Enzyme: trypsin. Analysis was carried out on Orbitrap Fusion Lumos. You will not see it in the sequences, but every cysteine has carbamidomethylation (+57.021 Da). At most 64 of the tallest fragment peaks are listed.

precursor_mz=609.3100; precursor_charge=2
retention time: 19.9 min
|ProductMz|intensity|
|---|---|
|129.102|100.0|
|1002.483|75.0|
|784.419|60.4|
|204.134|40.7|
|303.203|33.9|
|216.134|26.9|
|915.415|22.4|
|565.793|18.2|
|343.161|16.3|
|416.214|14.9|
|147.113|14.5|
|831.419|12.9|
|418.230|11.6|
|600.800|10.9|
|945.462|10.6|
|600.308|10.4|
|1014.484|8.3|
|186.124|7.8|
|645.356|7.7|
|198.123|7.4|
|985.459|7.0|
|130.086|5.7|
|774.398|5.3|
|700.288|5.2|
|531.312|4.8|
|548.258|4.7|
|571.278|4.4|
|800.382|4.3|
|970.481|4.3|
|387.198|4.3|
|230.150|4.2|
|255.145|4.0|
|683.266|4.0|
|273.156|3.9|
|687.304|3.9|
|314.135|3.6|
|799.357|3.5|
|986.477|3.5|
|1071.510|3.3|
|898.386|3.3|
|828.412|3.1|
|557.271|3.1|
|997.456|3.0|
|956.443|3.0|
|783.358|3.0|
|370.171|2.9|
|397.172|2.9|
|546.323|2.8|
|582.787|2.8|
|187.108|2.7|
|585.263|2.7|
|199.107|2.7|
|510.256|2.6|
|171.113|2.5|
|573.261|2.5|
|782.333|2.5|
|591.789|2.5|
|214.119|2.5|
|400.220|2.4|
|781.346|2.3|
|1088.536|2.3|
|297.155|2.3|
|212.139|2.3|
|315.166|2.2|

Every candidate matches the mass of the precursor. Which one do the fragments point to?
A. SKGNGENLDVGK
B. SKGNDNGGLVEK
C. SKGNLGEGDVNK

A, which is SKGNGENLDVGK. How many b and y ions match? 21 for A, 10 for B and 10 for C.

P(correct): 0.99
Annotation:
- y1-H2O, 129.102
- y1-NH3, 130.086
- y1, 147.113
- y2-H2O, 186.124
- y2-NH3, 187.108
- b2-H2O, 198.123
- b2-NH3, 199.107
- y2, 204.134
- b2, 216.134
- b3-H2O, 255.145
- b3, 273.156
- y3, 303.203
- int(NLD), 343.161
- b4-NH3, 370.171
- b4, 387.198
- y4-H2O, 400.220
- y8++, 416.214
- y4, 418.230
- y5, 531.312
- y11++, 565.793
- b6, 573.261
- prec-H2O++, 600.308
- prec-NH3++, 600.800
- y6, 645.356
- b7, 687.304
- y7, 774.398
- b8-NH3, 783.358
- b8, 800.382
- y8, 831.419
- b9-NH3, 898.386
- b9, 915.415
- y9, 945.462
- y10-NH3, 985.459
- b10-NH3, 997.456
- y10, 1002.483
- b10, 1014.484
- b11, 1071.510